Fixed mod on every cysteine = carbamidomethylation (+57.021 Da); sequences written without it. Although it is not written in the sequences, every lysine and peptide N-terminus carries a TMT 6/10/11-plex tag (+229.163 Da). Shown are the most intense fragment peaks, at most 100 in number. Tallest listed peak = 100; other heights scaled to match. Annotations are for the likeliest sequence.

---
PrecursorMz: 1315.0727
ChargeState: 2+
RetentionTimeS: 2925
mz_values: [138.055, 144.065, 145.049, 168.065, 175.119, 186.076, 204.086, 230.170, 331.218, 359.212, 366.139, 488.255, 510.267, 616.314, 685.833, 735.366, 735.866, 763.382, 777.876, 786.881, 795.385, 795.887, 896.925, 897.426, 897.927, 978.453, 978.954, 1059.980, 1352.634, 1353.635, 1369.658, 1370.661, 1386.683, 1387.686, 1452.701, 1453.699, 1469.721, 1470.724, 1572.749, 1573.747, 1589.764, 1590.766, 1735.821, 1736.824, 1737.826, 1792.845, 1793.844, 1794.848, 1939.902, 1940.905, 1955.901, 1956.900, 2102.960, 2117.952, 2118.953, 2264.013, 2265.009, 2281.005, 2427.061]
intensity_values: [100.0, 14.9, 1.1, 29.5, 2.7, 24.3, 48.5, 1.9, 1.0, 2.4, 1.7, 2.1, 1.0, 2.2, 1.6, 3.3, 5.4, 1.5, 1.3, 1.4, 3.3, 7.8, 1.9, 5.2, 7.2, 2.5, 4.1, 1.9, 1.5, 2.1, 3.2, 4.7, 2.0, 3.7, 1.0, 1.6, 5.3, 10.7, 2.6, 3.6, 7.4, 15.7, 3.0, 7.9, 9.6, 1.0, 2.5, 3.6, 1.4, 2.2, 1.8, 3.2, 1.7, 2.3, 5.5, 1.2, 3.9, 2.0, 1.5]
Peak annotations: 138.055 [oxonium HexNAc fragment]; 144.065 [oxonium HexNAc fragment]; 168.065 [oxonium HexNAc-2H2O]; 175.119 [y1]; 186.076 [oxonium HexNAc-H2O]; 204.086 [oxonium HexNAc]; 230.170 [intact tag]; 331.218 [a1]; 359.212 [b1]; 366.139 [oxonium HexHexNAc]; 488.255 [b2]; 510.267 [y4]; 616.314 [b3]; 763.382 [b4]; 795.385 [Y1²⁺]; 795.887 [Y1²⁺ M+1]; 896.925 [Y2²⁺]; 897.426 [Y2²⁺ M+1]; 897.927 [Y2²⁺ M+2]; 1386.683 [Y0]; 1387.686 [Y0 M+1]; 1589.764 [Y1]; 1590.766 [Y1 M+1]; 1735.821 [Y1+Fuc]; 1736.824 [Y1+Fuc M+1]; 1737.826 [Y1+Fuc M+2]; 1792.845 [Y2]; 1793.844 [Y2 M+1]; 1794.848 [Y2 M+2]
Candidate: EEQFN[Glycan:HexNAc3Hex3Fuc1]STFR at M+1
Reliability: probable, 90%
Other candidates: none
Modified residues: an N-glycan of composition HexNAc3Hex3Fuc1 on N5
Chemical formula: C106[13C]4H171N18[15N]O54
Matched intensity: 79%
Bond coverage: 6 of 8
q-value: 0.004
Source protein: Immunoglobulin heavy constant gamma 2 (IGHG2, P01859)
Taxon: Homo sapiens
Observed mass: 2628.131 Da (M+1 peak)

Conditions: The biological source of the sample is Homo sapiens. Recorded for this sample: strain: HEK293; material: cell lysate; treatment: anti-myc co-immunoprecipitation (PMP22 bait); extract: anti-myc immunoprecipitate; method: TMT 6-plex, MudPIT LC-MS/MS. The sample was digested using trypsin. The spectra were recorded with HCD fragmentation.